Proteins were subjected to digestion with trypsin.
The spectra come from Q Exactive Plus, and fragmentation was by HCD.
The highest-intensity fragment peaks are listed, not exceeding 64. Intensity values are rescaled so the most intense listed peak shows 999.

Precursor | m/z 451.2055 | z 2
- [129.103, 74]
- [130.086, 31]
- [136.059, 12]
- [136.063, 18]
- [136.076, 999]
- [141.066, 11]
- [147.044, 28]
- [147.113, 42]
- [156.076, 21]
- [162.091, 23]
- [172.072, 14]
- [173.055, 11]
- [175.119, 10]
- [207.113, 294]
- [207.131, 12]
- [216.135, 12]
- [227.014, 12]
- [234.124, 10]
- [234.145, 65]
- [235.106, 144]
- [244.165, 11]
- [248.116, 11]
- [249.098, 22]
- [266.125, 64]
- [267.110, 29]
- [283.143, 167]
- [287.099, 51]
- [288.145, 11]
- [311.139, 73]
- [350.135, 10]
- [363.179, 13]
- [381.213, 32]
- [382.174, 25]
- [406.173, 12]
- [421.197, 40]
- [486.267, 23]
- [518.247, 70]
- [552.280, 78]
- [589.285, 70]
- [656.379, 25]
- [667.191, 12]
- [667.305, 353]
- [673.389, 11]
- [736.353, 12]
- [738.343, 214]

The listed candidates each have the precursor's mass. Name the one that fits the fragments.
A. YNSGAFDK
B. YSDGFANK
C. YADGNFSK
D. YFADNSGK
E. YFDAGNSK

The answer is C, YADGNFSK. A count of matched b and y ions gives 2 for A, 2 for B, 8 for C, 4 for D and 4 for E.

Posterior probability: 99%
Fragment annotation: y1+ 147.113; y2+ 234.145; y3+ 381.213; y5+ 552.280; y6+ 667.305; y7+ 738.343; b2+ 235.106; b3+ 350.135; y1-H2O+ 129.103; y1-NH3+ 130.086; y2-H2O+ 216.135; a2+ 207.113; int GN 172.072; int DG 173.055; int DGN 287.099; int GNFS 406.173; immonium Y 136.076